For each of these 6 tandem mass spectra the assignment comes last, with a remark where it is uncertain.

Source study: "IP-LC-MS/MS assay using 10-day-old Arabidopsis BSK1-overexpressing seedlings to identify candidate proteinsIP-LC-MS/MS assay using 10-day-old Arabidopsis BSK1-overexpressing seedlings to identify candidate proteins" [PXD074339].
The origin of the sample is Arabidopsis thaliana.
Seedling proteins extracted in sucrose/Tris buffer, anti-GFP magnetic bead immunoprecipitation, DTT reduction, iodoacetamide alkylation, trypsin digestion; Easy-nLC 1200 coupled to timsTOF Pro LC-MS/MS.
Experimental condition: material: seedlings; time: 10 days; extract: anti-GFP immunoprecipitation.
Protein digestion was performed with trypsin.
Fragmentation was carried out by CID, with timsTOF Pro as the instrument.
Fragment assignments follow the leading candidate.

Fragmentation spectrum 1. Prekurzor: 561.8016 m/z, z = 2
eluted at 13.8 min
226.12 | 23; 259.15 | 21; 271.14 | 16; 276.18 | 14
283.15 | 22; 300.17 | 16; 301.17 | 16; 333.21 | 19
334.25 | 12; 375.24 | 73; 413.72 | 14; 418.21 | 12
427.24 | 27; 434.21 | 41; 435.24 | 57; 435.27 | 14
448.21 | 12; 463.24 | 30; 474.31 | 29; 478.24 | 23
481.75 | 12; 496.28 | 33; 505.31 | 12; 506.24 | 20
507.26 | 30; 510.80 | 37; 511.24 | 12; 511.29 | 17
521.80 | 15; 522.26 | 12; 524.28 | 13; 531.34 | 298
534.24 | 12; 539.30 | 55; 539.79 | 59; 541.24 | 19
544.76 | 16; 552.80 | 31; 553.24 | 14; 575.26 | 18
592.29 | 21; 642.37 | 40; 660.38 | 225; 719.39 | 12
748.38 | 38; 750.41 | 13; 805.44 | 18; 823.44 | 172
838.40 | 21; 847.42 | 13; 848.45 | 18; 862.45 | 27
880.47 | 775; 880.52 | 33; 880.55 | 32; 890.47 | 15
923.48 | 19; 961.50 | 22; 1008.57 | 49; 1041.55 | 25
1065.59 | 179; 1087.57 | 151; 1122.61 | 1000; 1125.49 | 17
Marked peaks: y3 +VTR (375.24), y4 +V (474.31), y5 +G (531.34), y6 +E (660.38), y7 +Y (823.44), y8 +G (880.47), y9 +K (1008.57), b3 +[Carbamidomethyl]-GKG (300.17), b4 +Y (463.24), b7 +EGV (748.38), y2-NH3 (259.15), y6-H2O (642.37), y7-H2O (805.44), y8-H2O (862.45), b2-NH3 (226.12), a4 (435.24), precursor-H2O(2+) (552.80), precursor (1122.61), int. KGYE (478.24)
Call: [Carbamidomethyl]-GKGYEGVVTR
Match confidence: 60%
Other possibilities: GK[Carbamidomethyl]GYEGVVTR (confidence 15%)
The site of the modification is ambiguous.

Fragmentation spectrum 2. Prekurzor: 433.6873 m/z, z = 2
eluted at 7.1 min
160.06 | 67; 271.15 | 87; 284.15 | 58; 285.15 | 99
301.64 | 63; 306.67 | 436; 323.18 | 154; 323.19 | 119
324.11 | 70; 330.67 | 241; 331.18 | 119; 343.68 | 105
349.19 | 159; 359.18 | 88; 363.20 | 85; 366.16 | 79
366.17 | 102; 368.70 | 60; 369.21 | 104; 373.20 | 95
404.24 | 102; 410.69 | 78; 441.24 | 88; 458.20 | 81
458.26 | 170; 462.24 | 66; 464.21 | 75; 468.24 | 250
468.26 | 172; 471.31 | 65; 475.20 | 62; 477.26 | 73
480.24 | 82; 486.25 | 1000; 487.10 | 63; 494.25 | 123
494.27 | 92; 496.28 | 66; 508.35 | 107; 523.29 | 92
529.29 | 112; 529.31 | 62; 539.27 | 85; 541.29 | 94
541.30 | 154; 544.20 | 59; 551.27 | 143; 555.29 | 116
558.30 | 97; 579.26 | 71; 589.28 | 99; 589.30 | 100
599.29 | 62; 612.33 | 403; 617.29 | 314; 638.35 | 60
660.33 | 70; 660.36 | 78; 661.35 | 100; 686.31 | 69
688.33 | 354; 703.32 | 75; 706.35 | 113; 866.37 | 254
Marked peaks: y4 (544.20), b3 +HGK (323.19), b4 +Y (486.25), b5 +M (617.29), b6 +A (688.33), b4-H2O (468.24), b5-H2O (599.29), a4 (458.26), a6 (660.33), precursor (866.37), int. GKY (349.19), int. KYMA (494.25)
Call: HGKYMAC[Carbamidomethyl]
Match confidence: 90%
Elemental formula: C36H55N11O10S2 | Bonds covered: 4 of 6

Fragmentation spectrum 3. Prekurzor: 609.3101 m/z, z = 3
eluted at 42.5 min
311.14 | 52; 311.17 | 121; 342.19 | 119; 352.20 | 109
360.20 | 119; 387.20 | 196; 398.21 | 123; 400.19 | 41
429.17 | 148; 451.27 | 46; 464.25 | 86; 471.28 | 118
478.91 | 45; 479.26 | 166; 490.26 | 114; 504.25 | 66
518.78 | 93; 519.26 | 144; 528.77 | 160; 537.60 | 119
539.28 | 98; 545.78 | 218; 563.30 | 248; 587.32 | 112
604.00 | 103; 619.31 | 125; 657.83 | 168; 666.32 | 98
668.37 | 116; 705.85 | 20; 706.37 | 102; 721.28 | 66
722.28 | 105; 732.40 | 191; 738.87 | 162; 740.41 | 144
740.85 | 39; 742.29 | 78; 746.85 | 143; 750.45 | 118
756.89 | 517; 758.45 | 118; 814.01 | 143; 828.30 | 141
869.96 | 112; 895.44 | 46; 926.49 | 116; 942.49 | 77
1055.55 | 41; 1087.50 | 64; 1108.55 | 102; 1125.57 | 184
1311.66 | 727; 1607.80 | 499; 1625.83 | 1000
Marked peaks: y5 (619.31), y6 +L (732.40), y7 +H[Carbamidomethyl] (926.49), y9 +AQ (1125.57), y9(2+) (563.30), y10 +W (1311.66), y13 +NTV (1625.83), y14(2+) +L (869.96), y8-H2O(2+) (518.78), y8-NH3(2+) (519.26), y9-NH3 (1108.55), y13-H2O (1607.80), b4-H2O (398.21)
Call: SLNTVWAQH[Carbamidomethyl]LSEEVR
Match confidence: 75%

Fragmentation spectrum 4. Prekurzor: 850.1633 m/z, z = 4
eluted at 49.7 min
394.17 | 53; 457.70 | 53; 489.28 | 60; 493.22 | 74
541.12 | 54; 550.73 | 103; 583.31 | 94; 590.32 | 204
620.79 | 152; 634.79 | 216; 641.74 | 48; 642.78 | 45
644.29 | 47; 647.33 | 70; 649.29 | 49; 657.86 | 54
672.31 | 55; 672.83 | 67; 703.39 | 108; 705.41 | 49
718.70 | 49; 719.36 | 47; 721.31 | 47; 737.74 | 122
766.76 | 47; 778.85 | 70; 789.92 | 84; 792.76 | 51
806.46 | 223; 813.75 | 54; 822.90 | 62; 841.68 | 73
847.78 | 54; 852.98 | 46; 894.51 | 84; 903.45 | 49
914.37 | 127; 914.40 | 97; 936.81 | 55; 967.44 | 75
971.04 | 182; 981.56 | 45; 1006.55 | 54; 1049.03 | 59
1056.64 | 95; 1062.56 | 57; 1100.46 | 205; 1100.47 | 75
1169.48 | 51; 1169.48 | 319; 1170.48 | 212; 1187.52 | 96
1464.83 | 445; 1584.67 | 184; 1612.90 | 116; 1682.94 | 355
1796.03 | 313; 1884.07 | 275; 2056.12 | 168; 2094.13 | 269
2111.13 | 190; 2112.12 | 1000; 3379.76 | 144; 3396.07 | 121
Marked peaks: y5 (590.32), y6 +I (703.39), y13 (1464.83), y14(2+) +F (806.46), y15 +A (1682.94), y16 +L (1796.03), y20 (2112.12), y21(3+) +V (737.74), b8 (914.40), b8(2+) (457.70), b9(2+) +A (493.22), b10 +D (1100.46), b10(2+) (550.73), b13(2+) +SVG (672.31), b19(2+) (967.44), b27(3+) (936.81), y20-H2O (2094.13), b11-H2O (1169.48), b11-NH3 (1170.48), b12-H2O(2+) (634.79), b14-NH3(2+) (721.31), b16-H2O (1584.67)
Call: VRPDDTDDADSVGDGSLAFPNHVSVKIPFGNR
Match confidence: 90%
Elemental formula: C146H225N43O51 | Bonds covered: 12 of 31

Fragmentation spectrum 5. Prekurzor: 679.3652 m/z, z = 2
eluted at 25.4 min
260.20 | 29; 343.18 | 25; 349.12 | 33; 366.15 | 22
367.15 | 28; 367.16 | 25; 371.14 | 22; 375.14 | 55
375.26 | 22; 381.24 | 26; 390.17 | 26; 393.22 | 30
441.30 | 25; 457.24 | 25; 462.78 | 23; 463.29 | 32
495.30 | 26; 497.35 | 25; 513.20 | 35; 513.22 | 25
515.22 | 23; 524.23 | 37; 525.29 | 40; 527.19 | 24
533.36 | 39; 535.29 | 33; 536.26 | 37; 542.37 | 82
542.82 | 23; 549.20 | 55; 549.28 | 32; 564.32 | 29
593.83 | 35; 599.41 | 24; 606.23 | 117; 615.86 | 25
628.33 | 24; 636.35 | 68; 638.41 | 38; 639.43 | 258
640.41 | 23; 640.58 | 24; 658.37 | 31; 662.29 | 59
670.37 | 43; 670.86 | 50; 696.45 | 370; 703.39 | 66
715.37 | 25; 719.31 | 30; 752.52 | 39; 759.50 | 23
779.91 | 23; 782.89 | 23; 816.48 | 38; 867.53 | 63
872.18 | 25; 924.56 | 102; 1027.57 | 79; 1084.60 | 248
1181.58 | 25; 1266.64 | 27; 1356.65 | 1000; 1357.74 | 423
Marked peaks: y2 +LK (260.20), y5 +PKG (542.37), y6 +P (639.43), y7 +I (752.52), y8 +D[Carbamidomethyl] (924.56), y8(2+) (462.78), y9 +C[Carbamidomethyl] (1084.60), b5 (606.23), b6 +I (719.31), precursor-H2O(2+) (670.37), precursor-NH3(2+) (670.86), precursor (1357.74)
Call: SSVC[Carbamidomethyl]D[Carbamidomethyl]IPPKGLK
Match confidence: 35%

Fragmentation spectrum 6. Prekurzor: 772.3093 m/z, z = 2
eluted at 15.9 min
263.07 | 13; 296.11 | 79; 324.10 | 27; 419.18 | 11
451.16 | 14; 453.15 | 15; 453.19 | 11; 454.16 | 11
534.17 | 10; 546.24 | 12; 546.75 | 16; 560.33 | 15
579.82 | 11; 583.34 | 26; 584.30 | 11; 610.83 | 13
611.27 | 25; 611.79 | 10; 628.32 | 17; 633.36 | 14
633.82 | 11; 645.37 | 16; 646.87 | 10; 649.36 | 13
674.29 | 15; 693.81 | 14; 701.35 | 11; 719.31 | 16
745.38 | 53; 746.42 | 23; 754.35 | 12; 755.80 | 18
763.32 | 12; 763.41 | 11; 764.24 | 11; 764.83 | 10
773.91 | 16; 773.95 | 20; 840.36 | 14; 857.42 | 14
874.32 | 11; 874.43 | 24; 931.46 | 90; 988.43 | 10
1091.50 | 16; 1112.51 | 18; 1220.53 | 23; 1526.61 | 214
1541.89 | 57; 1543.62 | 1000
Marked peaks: y6 (745.38), y7 +E (874.43), y9(2+) +C[Carbamidomethyl]G (546.24), y10 +E (1220.53), b2 +C[Carbamidomethyl]Y (324.10), b3 +E (453.15), a2 (296.11), precursor-H2O(2+) (763.32), precursor (1543.62), y9(2+) 13C (546.75)
Call: C[Carbamidomethyl]YEC[Carbamidomethyl]GETGH[Carbamidomethyl]FAR
Match confidence: 35%